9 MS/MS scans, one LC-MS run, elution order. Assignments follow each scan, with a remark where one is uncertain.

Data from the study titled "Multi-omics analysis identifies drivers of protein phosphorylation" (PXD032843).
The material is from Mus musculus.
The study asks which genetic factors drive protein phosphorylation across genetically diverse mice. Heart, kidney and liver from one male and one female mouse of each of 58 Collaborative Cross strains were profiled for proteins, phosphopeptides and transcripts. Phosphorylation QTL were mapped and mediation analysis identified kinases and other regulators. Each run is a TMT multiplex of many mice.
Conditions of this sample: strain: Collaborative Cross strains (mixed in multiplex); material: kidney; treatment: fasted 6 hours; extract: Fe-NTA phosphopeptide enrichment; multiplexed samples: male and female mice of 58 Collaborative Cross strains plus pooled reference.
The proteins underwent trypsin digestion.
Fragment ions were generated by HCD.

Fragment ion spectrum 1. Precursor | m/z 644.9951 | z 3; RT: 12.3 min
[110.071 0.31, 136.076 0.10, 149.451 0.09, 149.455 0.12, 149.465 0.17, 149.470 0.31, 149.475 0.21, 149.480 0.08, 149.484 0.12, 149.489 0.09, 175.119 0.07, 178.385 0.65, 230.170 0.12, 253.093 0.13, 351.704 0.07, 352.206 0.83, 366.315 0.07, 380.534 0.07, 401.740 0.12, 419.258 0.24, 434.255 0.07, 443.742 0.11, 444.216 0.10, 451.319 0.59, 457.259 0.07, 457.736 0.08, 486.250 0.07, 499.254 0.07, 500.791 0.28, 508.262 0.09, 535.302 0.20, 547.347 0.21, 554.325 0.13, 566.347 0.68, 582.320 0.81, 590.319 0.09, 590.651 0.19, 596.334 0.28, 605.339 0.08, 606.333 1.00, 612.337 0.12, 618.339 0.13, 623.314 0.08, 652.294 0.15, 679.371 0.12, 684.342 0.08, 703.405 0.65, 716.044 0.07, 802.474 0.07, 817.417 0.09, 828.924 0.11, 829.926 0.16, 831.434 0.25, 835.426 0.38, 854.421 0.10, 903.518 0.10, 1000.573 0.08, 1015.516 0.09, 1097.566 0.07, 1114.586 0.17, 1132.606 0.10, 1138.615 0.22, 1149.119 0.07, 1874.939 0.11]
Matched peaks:
* 451.319 = y1 +K(tmtpro)
* 566.347 = y2 +D
* 703.405 = y3 +H
* 352.206 = y3^2
* 802.474 = y4 +V
* 401.740 = y4^2
* 903.518 = y5 +T
* 1000.573 = y6 +P
* 500.791 = y6^2
* 419.258 = b1 +(tmtpro)-N
* 582.320 = b2 +Y
* 679.371 = b3 +P
* 535.302 = y7-H3PO4^2
* 835.426 = b5-H3PO4
* 554.325 = a2
* 612.337 = precursor-H3PO4^3
* 253.093 = int(HD)
* 110.071 = immonium H
* 136.076 = immonium Y
Candidate: (tmtpro)-NYPSS(ph)PTVHDK(tmtpro)
ID confidence: fairly high
Precursor mass error: -0.2 ppm
Order taken from the database: S4-S5

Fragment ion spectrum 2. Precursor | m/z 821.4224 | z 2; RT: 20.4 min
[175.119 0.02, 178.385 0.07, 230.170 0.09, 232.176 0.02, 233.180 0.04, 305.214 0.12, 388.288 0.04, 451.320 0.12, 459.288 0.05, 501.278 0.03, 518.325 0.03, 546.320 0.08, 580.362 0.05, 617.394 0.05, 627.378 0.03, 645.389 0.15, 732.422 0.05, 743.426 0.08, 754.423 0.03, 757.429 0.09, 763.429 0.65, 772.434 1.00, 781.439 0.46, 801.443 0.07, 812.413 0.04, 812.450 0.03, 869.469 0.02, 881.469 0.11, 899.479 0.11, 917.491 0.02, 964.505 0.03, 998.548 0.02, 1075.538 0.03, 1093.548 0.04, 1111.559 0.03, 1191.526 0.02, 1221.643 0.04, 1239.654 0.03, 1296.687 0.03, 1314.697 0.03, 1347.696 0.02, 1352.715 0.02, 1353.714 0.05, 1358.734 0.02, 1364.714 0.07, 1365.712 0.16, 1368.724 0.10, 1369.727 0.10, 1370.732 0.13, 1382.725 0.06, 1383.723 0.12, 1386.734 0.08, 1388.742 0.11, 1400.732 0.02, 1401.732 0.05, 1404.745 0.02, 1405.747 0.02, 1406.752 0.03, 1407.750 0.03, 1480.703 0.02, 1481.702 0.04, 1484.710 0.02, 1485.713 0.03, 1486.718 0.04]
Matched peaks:
* 451.320 = y1 +K(tmtpro)
* 580.362 = y2 +E
* 743.426 = y3 +Y
* 459.288 = b2 +(tmtpro)-PG
* 546.320 = b3 +S
* 645.389 = b4 +V
* 732.422 = b5 +S
* 1191.526 = b8 +S(ph)YE
* 812.450 = y4-H3PO4
* 899.479 = y5-H3PO4
* 998.548 = y6-H3PO4
* 627.378 = b4-H2O
* 801.443 = b6-H3PO4
* 964.505 = b7-H3PO4
* 1093.548 = b8-H3PO4
* 518.325 = a3
* 617.394 = a4
* 772.434 = precursor-H3PO4^2
* 812.413 = precursor-H2O^2
* 305.214 = cleaved tag
Candidate: (tmtpro)-PGSVSS(ph)YEK(tmtpro)
ID confidence: fairly high
Precursor mass error: -0.3 ppm
Order taken from the database: P1-G2

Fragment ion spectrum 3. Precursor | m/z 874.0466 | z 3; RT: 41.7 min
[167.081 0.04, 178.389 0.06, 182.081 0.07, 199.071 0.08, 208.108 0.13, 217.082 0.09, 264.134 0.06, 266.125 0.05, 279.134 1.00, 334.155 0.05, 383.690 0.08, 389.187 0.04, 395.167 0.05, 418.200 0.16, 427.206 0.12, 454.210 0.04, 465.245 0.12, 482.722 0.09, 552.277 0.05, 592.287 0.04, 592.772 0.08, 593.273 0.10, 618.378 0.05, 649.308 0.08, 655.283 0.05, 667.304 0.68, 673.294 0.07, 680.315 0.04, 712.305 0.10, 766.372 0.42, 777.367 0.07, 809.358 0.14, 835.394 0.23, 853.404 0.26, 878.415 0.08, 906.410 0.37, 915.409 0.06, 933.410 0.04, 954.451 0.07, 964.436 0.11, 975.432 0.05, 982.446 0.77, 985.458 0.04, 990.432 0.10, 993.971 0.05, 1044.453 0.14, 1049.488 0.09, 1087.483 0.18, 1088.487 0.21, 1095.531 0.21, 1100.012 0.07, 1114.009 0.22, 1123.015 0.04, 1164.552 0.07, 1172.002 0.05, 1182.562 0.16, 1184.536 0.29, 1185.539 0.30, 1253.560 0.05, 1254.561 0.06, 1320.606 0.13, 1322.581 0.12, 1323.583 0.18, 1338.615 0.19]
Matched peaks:
* 182.081 = y1 +Y
* 279.134 = y2 +P
* 673.294 = y5 +HQE
* 933.410 = y7 +PY
* 990.432 = y8 +G
* 1087.483 = y9 +P
* 1184.536 = y10 +P
* 592.772 = y10^2
* 465.245 = b1 +(tmtpro)-C(cam)
* 552.277 = b2 +S
* 667.304 = b3 +D
* 766.372 = b4 +V
* 853.404 = b5 +S
* 982.446 = b6 +E
* 1095.531 = b7 +L
* 1182.562 = b8 +S
* 655.283 = y5-H2O
* 1253.560 = y11-H3PO4
* 835.394 = b5-H2O
* 964.436 = b6-H2O
* 1164.552 = b8-H2O
* 1338.615 = b10-H3PO4
* 993.971 = b16-H3PO4^2
* 954.451 = a6
* 199.071 = int(SE-H2O)
* 217.082 = int(SE)
* 266.125 = int(HQ)
* 395.167 = int(HQE)
* 649.308 = int(PPGPYH)
* 680.315 = int(PGPYHQ)
* 593.273 = y10^2 iso1
* 1088.487 = y9 iso1
* 1185.539 = y10 iso1
* 1254.561 = y11-H3PO4 iso1
Candidate: (tmtpro)-C(cam)SDVSELSSS(ph)PPGPYHQEPY
ID confidence: fairly high
Other possibilities: (tmtpro)-C(cam)SDVSELSS(ph)SPPGPYHQEPY (very low)
The doubt is over which residue is modified.
Precursor mass error: +0.7 ppm
Order taken from the database: S9-S10, P14-Y15, H16-E18

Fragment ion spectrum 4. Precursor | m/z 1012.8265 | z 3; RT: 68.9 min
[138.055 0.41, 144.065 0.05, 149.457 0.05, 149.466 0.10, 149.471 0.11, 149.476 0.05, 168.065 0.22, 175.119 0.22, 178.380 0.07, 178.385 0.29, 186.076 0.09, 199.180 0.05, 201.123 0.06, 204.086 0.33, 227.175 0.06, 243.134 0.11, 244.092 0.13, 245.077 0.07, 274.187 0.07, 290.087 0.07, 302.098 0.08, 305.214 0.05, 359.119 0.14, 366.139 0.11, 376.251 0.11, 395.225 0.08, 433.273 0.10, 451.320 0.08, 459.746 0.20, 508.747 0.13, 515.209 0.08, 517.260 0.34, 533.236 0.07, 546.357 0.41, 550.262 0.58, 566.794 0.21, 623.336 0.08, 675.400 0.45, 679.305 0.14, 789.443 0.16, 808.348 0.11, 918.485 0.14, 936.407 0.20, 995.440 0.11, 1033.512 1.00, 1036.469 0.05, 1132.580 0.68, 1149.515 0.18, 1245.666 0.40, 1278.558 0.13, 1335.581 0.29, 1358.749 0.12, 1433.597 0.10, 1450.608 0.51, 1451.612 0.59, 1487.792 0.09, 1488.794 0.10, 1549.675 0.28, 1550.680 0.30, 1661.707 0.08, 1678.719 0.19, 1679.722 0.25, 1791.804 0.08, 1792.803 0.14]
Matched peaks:
* 175.119 = y1 +R
* 550.262 = y4 +PYD
* 679.305 = y5 +E
* 808.348 = y6 +E
* 936.407 = y7 +Q
* 1149.515 = y9 +NV
* 1278.558 = y10 +E
* 1335.581 = y11 +G
* 1450.608 = y12 +N(deam)
* 1549.675 = y13 +V
* 1678.719 = y14 +E
* 1791.804 = y15 +I
* 376.251 = b1 +(tmtpro)-A
* 433.273 = b2 +G
* 546.357 = b3 +L
* 675.400 = b4 +E
* 789.443 = b5 +N
* 918.485 = b6 +E
* 1033.512 = b7 +D
* 1132.580 = b8 +V
* 1245.666 = b9 +I
* 1358.749 = b10 +I
* 1487.792 = b11 +E
* 533.236 = y4-NH3
* 1661.707 = y14-NH3
* 199.180 = int(II-CO)
* 227.175 = int(II)
* 243.134 = int(LE)
* 244.092 = int(EN)
* 245.077 = int(ED)
* 302.098 = int(N(deam)GE)
* 359.119 = int(NED)
* 305.214 = cleaved tag
* 1451.612 = y12 iso1
* 1488.794 = b11 iso1
* 1550.680 = y13 iso1
* 1679.722 = y14 iso1
* 1792.803 = y15 iso1
Candidate: (tmtpro)-AGLENEDVIIEVN(deam)GENVQEEPYDR
ID confidence: high
Precursor mass error: +1.5 ppm
Order taken from the database: N16-V17, P21-D23

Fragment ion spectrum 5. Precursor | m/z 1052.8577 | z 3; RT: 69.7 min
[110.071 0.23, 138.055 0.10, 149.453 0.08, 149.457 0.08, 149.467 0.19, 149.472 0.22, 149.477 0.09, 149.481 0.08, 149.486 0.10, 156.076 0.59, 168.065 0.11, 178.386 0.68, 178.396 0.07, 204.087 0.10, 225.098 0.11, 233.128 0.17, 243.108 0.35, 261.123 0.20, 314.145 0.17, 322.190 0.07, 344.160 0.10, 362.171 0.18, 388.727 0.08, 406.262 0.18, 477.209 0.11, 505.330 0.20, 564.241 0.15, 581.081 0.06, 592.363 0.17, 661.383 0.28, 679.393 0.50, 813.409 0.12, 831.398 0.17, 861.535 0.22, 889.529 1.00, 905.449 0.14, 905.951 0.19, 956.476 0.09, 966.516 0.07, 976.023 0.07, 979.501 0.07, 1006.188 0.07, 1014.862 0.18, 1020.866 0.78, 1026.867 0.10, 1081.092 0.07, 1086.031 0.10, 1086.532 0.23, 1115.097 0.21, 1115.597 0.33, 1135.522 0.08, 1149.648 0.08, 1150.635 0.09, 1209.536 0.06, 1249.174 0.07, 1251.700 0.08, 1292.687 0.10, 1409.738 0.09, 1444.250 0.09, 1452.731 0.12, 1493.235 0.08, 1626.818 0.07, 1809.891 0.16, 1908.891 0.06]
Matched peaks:
* 156.076 = y1 +H
* 243.108 = y2 +S
* 314.145 = y3 +A
* 477.209 = y4 +Y
* 564.241 = y5 +S
* 831.398 = y8 +PGL
* 406.262 = b1 +(tmtpro)-T
* 505.330 = b2 +V
* 592.363 = b3 +S
* 679.393 = b4 +S
* 889.529 = b6 +PI
* 1149.648 = b8 +PY
* 225.098 = y2-H2O
* 661.383 = b4-H2O
* 861.535 = a6
* 233.128 = int(PY-CO)
* 261.123 = int(PY)
* 344.160 = int(PYT-H2O)
* 362.171 = int(PYT)
* 110.071 = immonium H
* 1150.635 = b8 iso1
Candidate: (tmtpro)-TVSSPIPYTPSPSSSRPIS(ph)PGLSYASH
ID confidence: low
Other possibilities: (tmtpro)-TVSSPIPYTPS(ph)PSSSRPISPGLSYASH (very low); (tmtpro)-TVSSPIPYT(ph)PSPSSSRPISPGLSYASH (very low); (tmtpro)-TVSSPIPYTPSPSSS(ph)RPISPGLSYASH (very low)
The doubt is over which residue is modified.

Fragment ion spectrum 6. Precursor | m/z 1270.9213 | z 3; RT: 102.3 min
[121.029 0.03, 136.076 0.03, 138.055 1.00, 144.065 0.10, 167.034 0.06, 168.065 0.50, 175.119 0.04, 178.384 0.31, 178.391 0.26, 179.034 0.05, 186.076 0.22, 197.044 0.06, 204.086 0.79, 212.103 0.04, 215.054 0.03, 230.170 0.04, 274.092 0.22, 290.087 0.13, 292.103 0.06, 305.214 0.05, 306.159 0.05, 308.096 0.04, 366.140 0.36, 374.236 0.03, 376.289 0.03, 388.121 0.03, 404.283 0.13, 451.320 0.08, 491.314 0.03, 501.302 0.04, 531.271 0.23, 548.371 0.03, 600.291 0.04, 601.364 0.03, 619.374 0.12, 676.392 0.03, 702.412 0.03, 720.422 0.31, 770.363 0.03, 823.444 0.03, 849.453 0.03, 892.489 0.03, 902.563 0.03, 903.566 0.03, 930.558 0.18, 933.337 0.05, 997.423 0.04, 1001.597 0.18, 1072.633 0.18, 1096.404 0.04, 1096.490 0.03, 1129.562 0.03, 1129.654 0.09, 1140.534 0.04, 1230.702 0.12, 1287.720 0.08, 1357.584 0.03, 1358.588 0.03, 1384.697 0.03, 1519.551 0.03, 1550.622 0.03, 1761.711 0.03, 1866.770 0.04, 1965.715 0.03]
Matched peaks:
* 175.119 = y1 +R
* 306.159 = y2 +M
* 531.271 = y5 +PGA
* 1519.551 = y13
* 404.283 = b1 +(tmtpro)-V
* 491.314 = b2 +S
* 619.374 = b3 +Q
* 720.422 = b4 +T
* 930.558 = b6 +PI
* 1001.597 = b7 +A
* 1072.633 = b8 +A
* 1129.654 = b9 +G
* 1230.702 = b10 +T
* 1287.720 = b11 +G
* 600.291 = y6-H3PO4
* 997.423 = y9-H3PO4
* 1550.622 = y14-H3PO4
* 601.364 = b3-H2O
* 702.412 = b4-H2O
* 376.289 = a1
* 902.563 = a6
* 136.076 = immonium Y
* 305.214 = cleaved tag
* 903.566 = a6 iso1
Candidate: (tmtpro)-VSQTPIAAGTGPNFSLSDLESSSYYSM(ox)S(ph)PGAMR picked at isotope +2
ID confidence: fairly high
Order taken from the database: P5-I6, P12-E20, S21-S28, P29-A31

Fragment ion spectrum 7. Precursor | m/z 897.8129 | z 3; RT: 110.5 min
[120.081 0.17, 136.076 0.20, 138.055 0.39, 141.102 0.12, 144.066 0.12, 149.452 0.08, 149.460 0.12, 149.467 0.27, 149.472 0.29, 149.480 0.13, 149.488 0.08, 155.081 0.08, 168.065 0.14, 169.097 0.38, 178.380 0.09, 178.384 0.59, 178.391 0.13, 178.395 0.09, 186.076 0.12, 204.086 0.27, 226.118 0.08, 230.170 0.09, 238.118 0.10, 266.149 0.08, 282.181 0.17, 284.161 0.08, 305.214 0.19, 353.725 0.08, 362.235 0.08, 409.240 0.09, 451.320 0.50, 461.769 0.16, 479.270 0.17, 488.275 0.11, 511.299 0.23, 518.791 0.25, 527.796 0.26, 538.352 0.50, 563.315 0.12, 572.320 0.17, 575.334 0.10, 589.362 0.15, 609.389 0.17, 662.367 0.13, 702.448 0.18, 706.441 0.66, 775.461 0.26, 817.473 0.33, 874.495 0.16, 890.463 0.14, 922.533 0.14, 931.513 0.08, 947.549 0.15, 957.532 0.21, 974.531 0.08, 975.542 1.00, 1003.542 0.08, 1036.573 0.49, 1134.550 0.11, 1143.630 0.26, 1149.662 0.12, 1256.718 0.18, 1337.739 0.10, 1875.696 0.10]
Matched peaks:
* 451.320 = y1 +K(tmtpro)
* 538.352 = y2 +S
* 609.389 = y3 +A
* 706.441 = y4 +P
* 353.725 = y4^2
* 1134.550 = y8
* 362.235 = b1 +(tmtpro)-G
* 589.362 = b3 +LN
* 702.448 = b4 +L
* 817.473 = b5 +D
* 874.495 = b6 +G
* 975.542 = b7 +T
* 1143.630 = b9 +PA
* 1256.718 = b10 +L
* 775.461 = y5-H3PO4
* 922.533 = y6-H3PO4
* 461.769 = y6-H3PO4^2
* 1036.573 = y8-H3PO4
* 518.791 = y8-H3PO4^2
* 1149.662 = y9-H3PO4
* 575.334 = y9-H3PO4^2
* 1337.739 = y11-H3PO4
* 957.532 = b7-H2O
* 947.549 = a7
* 141.102 = int(PA-CO)
* 169.097 = int(PA)
* 282.181 = int(PAL)
* 120.081 = immonium F
* 305.214 = cleaved tag
Candidate: (tmtpro)-GLNLDGTPALSTLGGFS(ph)PASK(tmtpro)
ID confidence: high
Precursor mass error: -0.3 ppm
Order taken from the database: L2-N3, P8-A9, S11-L13, G14-S17

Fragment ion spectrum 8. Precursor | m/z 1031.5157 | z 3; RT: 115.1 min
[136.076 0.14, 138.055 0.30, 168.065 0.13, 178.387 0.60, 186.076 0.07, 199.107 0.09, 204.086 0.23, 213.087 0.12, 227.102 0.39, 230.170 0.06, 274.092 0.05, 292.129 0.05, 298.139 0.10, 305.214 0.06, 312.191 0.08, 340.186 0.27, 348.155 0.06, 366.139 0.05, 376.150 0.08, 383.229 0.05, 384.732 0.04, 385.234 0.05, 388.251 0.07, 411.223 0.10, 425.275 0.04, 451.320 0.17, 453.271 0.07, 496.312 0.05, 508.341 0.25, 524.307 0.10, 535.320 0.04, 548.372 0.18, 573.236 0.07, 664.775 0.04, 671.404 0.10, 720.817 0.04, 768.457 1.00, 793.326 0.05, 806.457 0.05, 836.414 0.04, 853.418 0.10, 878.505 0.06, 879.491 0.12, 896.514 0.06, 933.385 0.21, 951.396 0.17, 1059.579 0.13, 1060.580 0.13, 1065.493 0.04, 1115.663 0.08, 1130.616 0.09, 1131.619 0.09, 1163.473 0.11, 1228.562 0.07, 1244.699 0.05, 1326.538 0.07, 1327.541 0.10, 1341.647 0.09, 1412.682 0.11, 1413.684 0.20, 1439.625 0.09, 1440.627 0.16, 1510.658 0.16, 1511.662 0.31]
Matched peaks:
* 451.320 = y1 +K(tmtpro)
* 508.341 = y2 +G
* 671.404 = y3 +Y
* 768.457 = y4 +P
* 384.732 = y4^2
* 896.514 = y5 +Q
* 1059.579 = y6 +Y
* 1130.616 = y7 +A
* 793.326 = b3 +(tmtpro)-T(ph)FC(cam)
* 951.396 = b5 +GT
* 1163.473 = b7 +PD
* 1326.538 = b8 +Y
* 1439.625 = b9 +I
* 1510.658 = b10 +A
* 879.491 = y5-NH3
* 535.320 = b2-H3PO4
* 853.418 = b5-H3PO4
* 933.385 = b5-H2O
* 1065.493 = b7-H3PO4
* 1228.562 = b8-H3PO4
* 1341.647 = b9-H3PO4
* 1412.682 = b10-H3PO4
* 199.107 = int(TP)
* 213.087 = int(PD)
* 227.102 = int(PE)
* 292.129 = int(YQ)
* 298.139 = int(APE)
* 340.186 = int(PEI)
* 376.150 = int(PDY)
* 411.223 = int(IAPE)
* 453.271 = int(PEII)
* 524.307 = int(PEIIA)
* 136.076 = immonium Y
* 305.214 = cleaved tag
* 1060.580 = y6 iso1
* 1131.619 = y7 iso1
* 1327.541 = b8 iso1
* 1440.627 = b9 iso1
Candidate: (tmtpro)-T(ph)FC(cam)GTPDYIAPEIIAYQPYGK(tmtpro)
ID confidence: fairly high
Precursor mass error: -0.3 ppm
Order taken from the database: T1-C3, G4-T5, P6-D7, P11-I14

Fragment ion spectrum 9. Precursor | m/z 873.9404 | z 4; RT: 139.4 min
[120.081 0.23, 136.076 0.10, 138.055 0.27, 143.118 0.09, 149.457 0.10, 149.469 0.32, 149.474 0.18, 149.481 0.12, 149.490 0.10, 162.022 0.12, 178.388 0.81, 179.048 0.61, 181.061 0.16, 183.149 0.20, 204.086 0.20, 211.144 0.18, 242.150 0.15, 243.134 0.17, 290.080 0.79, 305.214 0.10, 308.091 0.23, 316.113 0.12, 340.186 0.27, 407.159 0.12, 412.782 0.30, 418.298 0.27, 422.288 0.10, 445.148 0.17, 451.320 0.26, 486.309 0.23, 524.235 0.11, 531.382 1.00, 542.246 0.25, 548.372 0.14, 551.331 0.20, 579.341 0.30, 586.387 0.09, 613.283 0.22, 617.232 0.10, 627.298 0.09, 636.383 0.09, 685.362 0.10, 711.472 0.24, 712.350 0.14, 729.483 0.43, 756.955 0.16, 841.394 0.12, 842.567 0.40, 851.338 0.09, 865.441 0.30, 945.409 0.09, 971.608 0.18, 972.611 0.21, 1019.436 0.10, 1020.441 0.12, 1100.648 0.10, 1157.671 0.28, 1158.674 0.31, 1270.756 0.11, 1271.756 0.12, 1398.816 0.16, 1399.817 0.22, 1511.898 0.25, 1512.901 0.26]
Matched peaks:
* 179.048 = y1 +C(cam)
* 308.091 = y2 +E
* 407.159 = y3 +V
* 1019.436 = y9
* 418.298 = b1 +(tmtpro)-I
* 531.382 = b2 +I
* 729.483 = b4 +PT
* 842.567 = b5 +L
* 971.608 = b6 +E
* 1100.648 = b7 +E
* 1157.671 = b8 +G
* 1270.756 = b9 +L
* 1398.816 = b10 +Q
* 1511.898 = b11 +L
* 290.080 = y2-H2O
* 711.472 = b4-H2O
* 316.113 = int(EEG)
* 340.186 = int(PLE)
* 542.246 = int(PLESD)
* 613.283 = int(PLESDA)
* 627.298 = int(PTLEEG)
* 305.214 = cleaved tag
* 972.611 = b6 iso1
* 1020.441 = y9 iso1
* 1158.674 = b8 iso1
* 1271.756 = b9 iso1
* 1399.817 = b10 iso1
* 1512.901 = b11 iso1
Candidate: (tmtpro)-IIPTLEEGLQLPS(ph)PTATSQLPLESDAVEC(cam)
ID confidence: medium
Other possibilities: (tmtpro)-IIPTLEEGLQLPSPTATS(ph)QLPLESDAVEC(cam) (very low); (tmtpro)-IIPTLEEGLQLPSPTAT(ph)SQLPLESDAVEC(cam) (very low); (tmtpro)-IIPTLEEGLQLPSPT(ph)ATSQLPLESDAVEC(cam) (very low)
The doubt is over which residue is modified.